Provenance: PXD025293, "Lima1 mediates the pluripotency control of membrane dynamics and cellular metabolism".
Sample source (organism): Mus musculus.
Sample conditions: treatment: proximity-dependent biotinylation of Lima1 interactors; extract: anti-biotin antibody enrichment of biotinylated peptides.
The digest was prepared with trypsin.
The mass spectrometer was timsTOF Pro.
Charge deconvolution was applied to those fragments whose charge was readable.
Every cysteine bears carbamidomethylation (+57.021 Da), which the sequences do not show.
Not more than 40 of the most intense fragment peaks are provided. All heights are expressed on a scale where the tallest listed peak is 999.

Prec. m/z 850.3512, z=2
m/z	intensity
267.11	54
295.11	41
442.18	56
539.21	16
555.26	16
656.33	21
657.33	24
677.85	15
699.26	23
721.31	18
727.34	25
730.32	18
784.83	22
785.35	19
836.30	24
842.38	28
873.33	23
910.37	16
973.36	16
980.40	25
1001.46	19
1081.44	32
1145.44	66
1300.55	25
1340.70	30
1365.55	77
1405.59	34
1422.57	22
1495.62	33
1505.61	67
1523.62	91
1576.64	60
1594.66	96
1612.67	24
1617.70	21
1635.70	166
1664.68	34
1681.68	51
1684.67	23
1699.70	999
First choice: MYFLTAHHCGM[Oxidation]GTAS - 0.99
Modified residues: oxidation on M11
Calculated monoisotopic mass: 1698.6953 Da
Precursor error: -4.4 ppm
Explained intensity: 77%
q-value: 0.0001
Protein: Protease 1 (P15636)
Taxon: Achromobacter lyticus
Observed mass: 1698.688 Da
Residues the ladder does not order: T5-A6, G10-M11
Interpreted peaks: y6 539.21 | y8 836.30 | y9 973.36 | y11 1145.44 | y13 1405.59 | y14++ 784.83 | b2 295.11 | b3 442.18 | b4 555.26 | b6 727.34 | b8 1001.46 | b11 1365.55 | b12 1422.57 | b13 1523.62 | b14 1594.66 | y10-CH4SO 980.40 | y11-CH4SO 1081.44 | b13-H2O 1505.61 | b14-H2O 1576.64 | a2 267.11 | a13 1495.62 | precursor 1699.70